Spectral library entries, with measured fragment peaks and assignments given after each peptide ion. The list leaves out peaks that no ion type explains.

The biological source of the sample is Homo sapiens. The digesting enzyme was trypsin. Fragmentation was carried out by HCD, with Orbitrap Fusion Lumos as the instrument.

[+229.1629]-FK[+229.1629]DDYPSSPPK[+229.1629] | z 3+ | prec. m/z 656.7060
230.170 <29> [intact tag]
237.167 <3> [y2++]
285.694 <13> [y3++]
376.275 <27> [y1]
425.266 <19> [b3++]
473.329 <35> [y2]
482.779 <100> [b4++]
564.310 <14> [b5++]
564.812 <15> [b5++ isotope]
570.381 <41> [y3]
612.838 <6> [b6++]
647.347 <4> [b7-H2O++]
690.867 <7> [b8-H2O++]
691.366 <7> [b8-H2O++ isotope]
699.869 <4> [b8++]
744.443 <9> [y5]
841.497 <17> [y6]
964.549 <18> [b4]
1004.559 <9> [y7]
1005.564 <10> [y7 isotope]
1127.604 <6> [b5]
Match confidence: 0.99

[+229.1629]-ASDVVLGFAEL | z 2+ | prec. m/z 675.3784
120.080 <62> [Imm-F]
132.101 <4> [y1]
173.091 <11> [internal AE-CO]
177.101 <10> [internal GF-CO]
191.117 <7> [internal FA-CO]
201.086 <18> [internal AE]
205.096 <6> [internal GF]
219.112 <5> [internal FA]
230.169 <13> [intact tag]
243.133 <27> [y2-H2O]
270.181 <2> [internal VLG]
276.134 <5> [internal GFA]
301.207 <3> [b1]
348.155 <2> [internal FAE]
388.239 <3> [b2]
503.266 <32> [b3]
574.340 <3> [a4]
602.334 <57> [b4]
673.406 <8> [a5]
701.403 <93> [b5]
786.492 <5> [a6]
814.487 <29> [b6]
871.508 <100> [b7]
990.581 <11> [a8]
1018.576 <12> [b8]
1089.614 <6> [b9]
Match confidence: 0.99

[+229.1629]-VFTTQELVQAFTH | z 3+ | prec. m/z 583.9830
110.071 <49> [Imm-H]
120.080 <39> [Imm-F]
156.076 <65> [y1]
200.103 <12> [internal QA]
212.103 <14> [internal TQ-H2O]
228.134 <16> [internal VQ]
230.114 <23> [internal TQ]
230.170 <49> [intact tag]
239.114 <20> [y2-H2O]
257.124 <48> [y2]
299.172 <11> [internal VQA]
329.239 <35> [b1]
404.194 <25> [y3]
475.230 <35> [y4]
476.308 <34> [b2]
559.345 <34> [b3-H2O]
577.355 <54> [b3]
586.262 <36> [y5-NH3]
603.289 <20> [y5]
660.395 <41> [b4-H2O]
678.401 <51> [b4]
702.362 <33> [y6]
806.458 <54> [b5]
815.441 <15> [y7]
907.505 <12> [a6]
935.502 <100> [b6]
1048.585 <21> [b7]
Match confidence: 0.99